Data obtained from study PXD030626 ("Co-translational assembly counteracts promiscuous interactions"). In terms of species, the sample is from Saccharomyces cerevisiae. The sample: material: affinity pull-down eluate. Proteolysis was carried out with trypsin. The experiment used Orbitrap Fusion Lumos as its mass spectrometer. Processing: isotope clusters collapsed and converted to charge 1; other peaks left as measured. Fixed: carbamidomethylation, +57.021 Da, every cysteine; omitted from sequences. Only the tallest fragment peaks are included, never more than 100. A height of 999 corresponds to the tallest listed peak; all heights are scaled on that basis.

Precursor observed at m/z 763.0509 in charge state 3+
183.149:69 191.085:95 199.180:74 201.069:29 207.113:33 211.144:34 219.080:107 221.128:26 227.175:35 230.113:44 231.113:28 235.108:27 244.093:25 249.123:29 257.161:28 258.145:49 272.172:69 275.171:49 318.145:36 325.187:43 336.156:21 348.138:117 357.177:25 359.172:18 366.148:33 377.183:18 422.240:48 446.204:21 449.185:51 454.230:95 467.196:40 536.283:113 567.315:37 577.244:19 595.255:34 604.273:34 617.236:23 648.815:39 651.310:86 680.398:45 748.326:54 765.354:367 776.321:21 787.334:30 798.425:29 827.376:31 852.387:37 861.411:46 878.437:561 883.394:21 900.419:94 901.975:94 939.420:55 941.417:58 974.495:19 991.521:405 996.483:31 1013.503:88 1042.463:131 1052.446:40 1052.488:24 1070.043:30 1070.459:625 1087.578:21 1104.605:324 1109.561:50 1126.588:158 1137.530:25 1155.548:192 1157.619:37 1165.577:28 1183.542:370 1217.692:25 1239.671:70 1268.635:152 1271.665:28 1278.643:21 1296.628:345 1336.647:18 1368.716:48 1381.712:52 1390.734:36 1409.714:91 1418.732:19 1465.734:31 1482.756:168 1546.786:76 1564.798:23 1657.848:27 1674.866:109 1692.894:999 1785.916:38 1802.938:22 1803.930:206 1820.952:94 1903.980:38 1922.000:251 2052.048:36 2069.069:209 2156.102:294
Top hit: MSFTQPINEILILNDNFQK and a sodium ion in place of a proton (+21.982 Da), position not fixed by the fragments
Match probability: 0.90
Source protein: Nucleoporin NUP82 (NUP82, P40368)
Protein positions: 479-497
Organism: Saccharomyces cerevisiae
Peak identities:
y2	275.171
y3	422.240
y4	536.283
y5	651.310
y6	765.354
y7	878.437
y8	991.521
y9	1104.605
y10	1217.692
y11	1368.716
y12	1482.756
y13^2+	798.425
y14	1692.894
y15	1820.952
y16	1922.000
y17	2069.069
y18	2156.102
b2	219.080
b3	366.148
b4	467.196
b5	595.255
b9	1070.459
b10	1183.542
b11	1296.628
b12	1409.714
y2-H2O	257.161
y2-NH3	258.145
y6-NH3	748.326
y7-NH3	861.411
y8-NH3	974.495
y9-NH3	1087.578
y12-NH3	1465.734
y15-H2O	1802.938
y15-NH3	1803.930
y15-H2O^2+	901.975
y16-H2O	1903.980
y17-NH3	2052.048
y18-NH3^2+	1070.043
b2-H2O	201.069
b3-H2O	348.138
b4-H2O	449.185
b5-H2O	577.244
b9-H2O	1052.446
a2	191.085
a9	1042.463
a10	1155.548
a11	1268.635
a12	1381.712
internal PI-CO	183.149
internal IL-CO	199.180
internal SF-CO	207.113
internal PI	211.144
internal FT-CO	221.128
internal IL	227.175
internal TQ	230.113
internal FT-H2O	231.113
internal SF	235.108
internal FT	249.123
internal SFT-H2O	318.145
internal PIN	325.187
internal SFT	336.156
internal FTQ-H2O	359.172
internal FTQ	377.183